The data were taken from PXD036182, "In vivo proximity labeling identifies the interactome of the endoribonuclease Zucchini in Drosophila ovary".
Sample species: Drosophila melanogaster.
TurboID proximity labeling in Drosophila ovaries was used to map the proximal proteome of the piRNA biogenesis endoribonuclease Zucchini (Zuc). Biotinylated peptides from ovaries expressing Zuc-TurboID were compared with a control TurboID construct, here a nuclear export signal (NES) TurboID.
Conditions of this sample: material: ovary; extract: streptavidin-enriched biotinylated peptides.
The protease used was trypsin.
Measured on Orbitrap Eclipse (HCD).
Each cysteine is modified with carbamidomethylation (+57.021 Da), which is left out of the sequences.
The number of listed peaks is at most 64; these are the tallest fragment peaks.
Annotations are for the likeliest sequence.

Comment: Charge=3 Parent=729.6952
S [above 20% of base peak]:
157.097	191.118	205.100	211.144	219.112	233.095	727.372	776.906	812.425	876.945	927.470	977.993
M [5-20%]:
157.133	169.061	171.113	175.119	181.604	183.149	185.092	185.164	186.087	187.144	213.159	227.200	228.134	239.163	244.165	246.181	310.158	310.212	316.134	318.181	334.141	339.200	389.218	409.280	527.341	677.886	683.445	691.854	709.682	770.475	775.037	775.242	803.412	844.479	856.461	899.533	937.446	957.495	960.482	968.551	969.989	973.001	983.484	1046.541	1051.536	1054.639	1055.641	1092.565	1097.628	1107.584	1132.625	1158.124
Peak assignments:
m/z 175.119: y(1) +R
m/z 691.854: y(11) 2+
m/z 727.372: y(12) 2+ +A
m/z 776.906: y(13) 2+ +V
m/z 812.425: y(14) 2+ +A
m/z 876.945: y(15) 2+ +E
m/z 927.470: y(16) 2+ +T
m/z 977.993: y(17) 2+ +T
m/z 233.095: b(2) +TM
m/z 334.141: b(3) +T
m/z 803.412: y(14)-H2O 2+
m/z 316.134: b(3)-H2O
m/z 205.100: a(2)
m/z 171.113: internal-AV
First choice: TMTTEAVAQMLSIAMYNRR
Assignment confidence: fairly high
Calculated monoisotopic mass: 2186.0646 Da
Error: -0.4 ppm
Share of listed intensity explained: 45%
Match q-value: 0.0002
Protein: Proteasome subunit beta type-1 (Prosbeta6, P40304)
Protein positions: 102-120
Neutral mass: 2186.064 Da